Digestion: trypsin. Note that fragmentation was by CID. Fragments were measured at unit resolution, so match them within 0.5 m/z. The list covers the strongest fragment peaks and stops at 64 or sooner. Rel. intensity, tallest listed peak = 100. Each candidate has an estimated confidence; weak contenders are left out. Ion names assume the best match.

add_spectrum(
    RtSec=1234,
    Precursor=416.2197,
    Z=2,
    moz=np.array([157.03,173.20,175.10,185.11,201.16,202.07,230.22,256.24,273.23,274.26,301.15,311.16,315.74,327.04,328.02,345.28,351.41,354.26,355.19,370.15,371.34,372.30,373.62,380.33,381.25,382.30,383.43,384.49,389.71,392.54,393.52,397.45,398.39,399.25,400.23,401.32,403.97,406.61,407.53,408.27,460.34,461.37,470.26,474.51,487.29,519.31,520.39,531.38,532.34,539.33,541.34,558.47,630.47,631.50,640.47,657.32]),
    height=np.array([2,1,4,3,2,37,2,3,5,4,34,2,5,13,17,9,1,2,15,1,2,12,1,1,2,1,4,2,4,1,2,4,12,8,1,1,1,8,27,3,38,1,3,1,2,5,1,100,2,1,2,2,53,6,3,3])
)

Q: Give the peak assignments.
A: 175.10 -> y(1), 345.28 -> y(3), 460.34 -> y(4), 531.38 -> y(5), 630.47 -> y(6), 315.74 -> y(6)++, 202.07 -> b(2), 301.15 -> b(3), 372.30 -> b(4), 487.29 -> b(5), 657.32 -> b(7), 256.24 -> y(2)-H2O, 185.11 -> b(2)-NH3, 355.19 -> b(4)-NH3, 470.26 -> b(5)-NH3, 640.47 -> b(7)-NH3, 273.23 -> a(3), 407.53 -> parent-H2O++, 461.37 -> y(4) isotope, 532.34 -> y(5) isotope, 631.50 -> y(6) isotope

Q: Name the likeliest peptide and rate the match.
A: SNVADAVR, almost certain, 99%

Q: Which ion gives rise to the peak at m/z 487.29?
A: m/z 487.29, ion b(5), the first 5 residues (SNVAD), charge 1+.

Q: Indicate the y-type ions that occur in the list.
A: y1, y3, y4, y5 and y6.

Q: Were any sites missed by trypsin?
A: Count: 0.